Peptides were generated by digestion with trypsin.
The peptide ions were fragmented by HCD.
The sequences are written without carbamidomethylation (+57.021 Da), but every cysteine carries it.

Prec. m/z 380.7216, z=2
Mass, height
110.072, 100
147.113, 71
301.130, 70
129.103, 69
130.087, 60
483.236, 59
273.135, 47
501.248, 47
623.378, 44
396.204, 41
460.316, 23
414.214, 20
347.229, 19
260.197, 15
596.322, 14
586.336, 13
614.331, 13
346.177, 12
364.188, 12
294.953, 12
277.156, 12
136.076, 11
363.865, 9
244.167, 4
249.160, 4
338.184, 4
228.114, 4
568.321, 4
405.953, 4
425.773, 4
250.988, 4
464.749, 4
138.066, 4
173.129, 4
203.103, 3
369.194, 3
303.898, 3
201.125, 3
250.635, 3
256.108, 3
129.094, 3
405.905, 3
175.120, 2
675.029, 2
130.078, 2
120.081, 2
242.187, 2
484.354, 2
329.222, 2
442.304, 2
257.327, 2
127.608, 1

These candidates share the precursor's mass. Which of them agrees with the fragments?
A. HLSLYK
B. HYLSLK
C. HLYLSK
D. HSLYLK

Result: B, HYLSLK. The b and y ion matches total 4 for A, 9 for B, 5 for C and 6 for D.

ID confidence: 99%
Peaks accounted for: immonium H 110.07, y1-18 129.10, y1-17 130.09, immonium Y 136.08, y1 147.11, internal-LS-28 173.13, internal-LS 201.13, y2-18 242.19, internal-YL-28 249.16, y2 260.20, a2 273.14, internal-YL 277.16, b2 301.13, y3-18 329.22, internal-YLS-18 346.18, y3 347.23, internal-YLS 364.19, b3-18 396.20, b3 414.21, y4-18 442.30, y4 460.32, b4-18 483.24, b4 501.25, a5 586.34, b5-18 596.32, b5 614.33, y5 623.38